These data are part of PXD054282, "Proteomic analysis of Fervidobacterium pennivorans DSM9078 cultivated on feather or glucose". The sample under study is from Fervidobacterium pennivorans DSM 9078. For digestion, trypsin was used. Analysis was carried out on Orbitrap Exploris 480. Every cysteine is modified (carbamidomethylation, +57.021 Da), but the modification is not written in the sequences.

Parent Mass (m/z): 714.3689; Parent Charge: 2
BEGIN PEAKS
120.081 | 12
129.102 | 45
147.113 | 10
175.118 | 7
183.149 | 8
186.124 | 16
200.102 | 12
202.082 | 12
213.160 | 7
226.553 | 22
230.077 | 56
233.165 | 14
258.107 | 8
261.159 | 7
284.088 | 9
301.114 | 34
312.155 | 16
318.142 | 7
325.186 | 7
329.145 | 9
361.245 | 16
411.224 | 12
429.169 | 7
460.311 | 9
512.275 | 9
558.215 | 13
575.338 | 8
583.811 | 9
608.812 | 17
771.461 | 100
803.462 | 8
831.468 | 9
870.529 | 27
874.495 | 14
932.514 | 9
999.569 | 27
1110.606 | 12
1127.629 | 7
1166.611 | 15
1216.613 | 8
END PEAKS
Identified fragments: y1-H2O+ 129.10, y1+ 147.11, internal-AQ 200.10, a2+ 202.08, b2+ 230.08, internal-QE 258.11, b3-NH3+ 284.09, b3+ 301.11, internal-PVD 312.16, internal-AQE 329.15, y3+ 361.25, internal-VPVD 411.22, b4+ 429.17, y4+ 460.31, b5+ 558.22, y5+ 575.34, y7+ 771.46, y8+ 870.53, y9+ 999.57, y10-NH3+ 1110.61, y10+ 1127.63
Peptide: NDAQEVPVDVTLK (confidence 99%)
Modifications: none
Molecular formula: C61H102N16O23
Bond coverage: 9 of 12
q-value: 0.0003
Source protein: Fibronectin type-III domain-containing protein (Ferpe_1845, H9UEF3)
Precursor neutral mass: 1426.723 Da
Residues whose order the peaks leave open: N1-D2, P7-V8, T11-L12